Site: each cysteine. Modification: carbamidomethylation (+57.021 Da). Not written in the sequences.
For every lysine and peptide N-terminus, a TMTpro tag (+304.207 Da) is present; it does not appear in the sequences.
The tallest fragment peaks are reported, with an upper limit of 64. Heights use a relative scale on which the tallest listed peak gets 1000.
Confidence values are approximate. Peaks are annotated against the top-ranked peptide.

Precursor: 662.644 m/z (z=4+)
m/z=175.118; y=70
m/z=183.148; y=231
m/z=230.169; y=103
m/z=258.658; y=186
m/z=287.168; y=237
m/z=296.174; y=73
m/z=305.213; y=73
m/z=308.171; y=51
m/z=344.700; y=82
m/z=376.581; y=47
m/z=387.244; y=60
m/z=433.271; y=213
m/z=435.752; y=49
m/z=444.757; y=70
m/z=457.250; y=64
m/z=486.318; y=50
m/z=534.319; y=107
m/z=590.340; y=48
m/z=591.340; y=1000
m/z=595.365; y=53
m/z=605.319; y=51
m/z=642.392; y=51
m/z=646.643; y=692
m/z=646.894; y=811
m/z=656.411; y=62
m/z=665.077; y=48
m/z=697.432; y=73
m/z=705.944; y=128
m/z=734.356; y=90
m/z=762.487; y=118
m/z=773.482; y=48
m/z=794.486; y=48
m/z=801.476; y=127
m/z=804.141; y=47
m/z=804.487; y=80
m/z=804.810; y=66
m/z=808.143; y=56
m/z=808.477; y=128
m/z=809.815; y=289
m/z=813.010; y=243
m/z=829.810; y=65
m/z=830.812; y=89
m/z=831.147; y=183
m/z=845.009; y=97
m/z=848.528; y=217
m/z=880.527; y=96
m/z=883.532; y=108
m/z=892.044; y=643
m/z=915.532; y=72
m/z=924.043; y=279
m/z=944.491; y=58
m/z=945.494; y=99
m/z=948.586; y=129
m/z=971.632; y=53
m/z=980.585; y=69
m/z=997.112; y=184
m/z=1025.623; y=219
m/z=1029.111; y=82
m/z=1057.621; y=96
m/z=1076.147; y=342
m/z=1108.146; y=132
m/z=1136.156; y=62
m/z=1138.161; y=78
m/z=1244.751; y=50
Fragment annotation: 175.118 is y1 +R; 971.632 is y6; 486.318 is y6^2+; 376.581 is y7^3+ +R; 794.486 is y11^2+; 845.009 is y12^2+ +T; 880.527 is y13^2+ +A; 924.043 is y14^2+ +S; 980.585 is y15^2+ +I; 1029.111 is y16^2+ +P; 1057.621 is y17^2+ +G; 1108.146 is y18^2+ +T; 433.271 is b1 +Q; 534.319 is b2 +T; 591.340 is b3 +G; 801.476 is b5 +PI; 762.487 is y11-CH4SO^2+; 813.010 is y12-CH4SO^2+; 848.528 is y13-CH4SO^2+; 892.044 is y14-CH4SO^2+; 915.532 is y14-NH3^2+; 948.586 is y15-CH4SO^2+; 997.112 is y16-CH4SO^2+; 1025.623 is y17-CH4SO^2+; 1076.147 is y18-CH4SO^2+; 773.482 is a5; 646.643 is precursor-CH4SO^4+; 305.213 is cleaved tag; 646.894 is precursor-CH4SO^4+ iso1
Likeliest peptide: QTGPISATLVM[Oxidation]TRPIKGPR
Estimated probability: 99%
Not ruled out: none
Modified residues: oxidation on M11
Intensity explained: 66%
Backbone bonds with an ion: 11 of 18
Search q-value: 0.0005
Taxon: Homo sapiens

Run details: The sample was prepared from Homo sapiens. For digestion, trypsin was used. Spectra from Orbitrap Exploris 480, fragmentation method HCD.